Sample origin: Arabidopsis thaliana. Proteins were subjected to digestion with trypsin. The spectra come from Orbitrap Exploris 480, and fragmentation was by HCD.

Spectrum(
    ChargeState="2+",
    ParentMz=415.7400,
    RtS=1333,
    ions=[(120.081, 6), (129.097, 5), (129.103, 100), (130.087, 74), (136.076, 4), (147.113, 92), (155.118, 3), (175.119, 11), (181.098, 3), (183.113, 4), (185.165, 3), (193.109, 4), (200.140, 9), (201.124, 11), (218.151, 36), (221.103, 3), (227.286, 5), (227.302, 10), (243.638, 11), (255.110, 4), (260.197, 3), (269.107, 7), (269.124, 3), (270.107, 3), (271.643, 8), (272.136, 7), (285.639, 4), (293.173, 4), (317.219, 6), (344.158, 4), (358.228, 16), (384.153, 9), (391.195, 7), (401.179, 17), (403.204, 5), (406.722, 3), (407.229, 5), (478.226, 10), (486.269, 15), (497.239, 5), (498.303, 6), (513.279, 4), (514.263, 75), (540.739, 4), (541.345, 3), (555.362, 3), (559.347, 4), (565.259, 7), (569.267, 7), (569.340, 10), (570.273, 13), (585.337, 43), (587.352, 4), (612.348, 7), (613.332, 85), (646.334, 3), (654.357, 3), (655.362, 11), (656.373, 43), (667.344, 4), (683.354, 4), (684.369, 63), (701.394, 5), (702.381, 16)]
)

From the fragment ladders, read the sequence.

Precursor (2+) at m/z 415.7400: neutral mass 829.465 Da.

In the y series, reading runs from the C-terminus and begins at water plus a proton (19.018):
y1 147.113: +128.095 = K
y2 218.151: +71.038 = A
y3 317.219: +99.068 = V
y5 559.347: +242.128 = maybe E + L/I, or K + N; order not shown
Last y ion to MH+: 271.13 = maybe D + R; order not shown

Series: b; read from: N-terminus; start: a proton (1.007):
b2 272.136: +271.129 = maybe D + R; order not shown
b3 401.179: +129.043 = E
b4 514.263: +113.084 = L/I
b5 613.332: +99.069 = V
b6 684.369: +71.037 = A
Going from the last b ion to the whole peptide (MH+ minus water): 128.09 = K

Putting the steps together: (271.129 Da)ELVAK. This is not a full sequence. Mass does not tell L from I, so L stands for either.

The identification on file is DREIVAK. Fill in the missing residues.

The gap of 271.129 is DR, calculated 271.128.
The peptide's calculated mass is 829.466 Da.

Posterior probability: 0.99
Interpreted peaks:
129.103,y1-18
130.087,y1-17
147.113,y1
200.140,y2-18
201.124,y2-17
218.151,y2
255.110,b2-17
272.136,b2
317.219,y3
358.228,y6^2
384.153,b3-17
401.179,b3
407.229,prec-17^2
486.269,a4
497.239,b4-17
498.303,int. REIV
514.263,b4
559.347,y5
585.337,a5
613.332,b5
656.373,a6
667.344,b6-17
684.369,b6